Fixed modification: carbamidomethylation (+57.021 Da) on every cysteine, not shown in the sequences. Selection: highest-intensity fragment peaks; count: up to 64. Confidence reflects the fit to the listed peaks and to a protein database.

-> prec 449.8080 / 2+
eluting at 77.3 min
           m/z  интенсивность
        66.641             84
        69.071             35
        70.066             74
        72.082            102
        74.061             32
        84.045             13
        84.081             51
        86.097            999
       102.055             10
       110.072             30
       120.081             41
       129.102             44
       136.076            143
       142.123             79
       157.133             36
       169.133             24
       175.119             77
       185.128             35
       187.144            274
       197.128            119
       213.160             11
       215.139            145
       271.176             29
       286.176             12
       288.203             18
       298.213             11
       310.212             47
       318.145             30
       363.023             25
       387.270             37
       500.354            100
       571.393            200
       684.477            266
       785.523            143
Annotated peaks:
- 175.119: y1
- 288.203: y2
- 387.270: y3
- 500.354: y4
- 571.393: y5
- 684.477: y6
- 785.523: y7
- 215.139: b2
- 271.176: y2-NH3
- 197.128: b2-H2O
- 310.212: b3-H2O
- 187.144: a2
- 157.133: LA-CO internal
- 185.128: LA internal
- 213.160: LV internal
- 286.176: TLA internal
- 298.213: LAL internal
- 72.082: Imm-V
- 74.061: Imm-T
- 86.097: Imm-L/I
Call: ITLALVLR (near certain, 99%)
Modified residues: none; Chemical formula: C42H79N11O10; Theoretical neutral mass: 897.6011 Da; Mass error: +0.3 ppm; Matched intensity: 80%; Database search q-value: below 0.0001; Protein's organism: Myxococcus xanthus; Order taken from the database: none

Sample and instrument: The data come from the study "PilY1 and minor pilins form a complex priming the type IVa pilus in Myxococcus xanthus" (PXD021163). The sample was obtained from Myxococcus xanthus DK 1622. Recorded for this sample: strain: DK1622 derivative. Digested with trypsin. Instrument used: Q Exactive.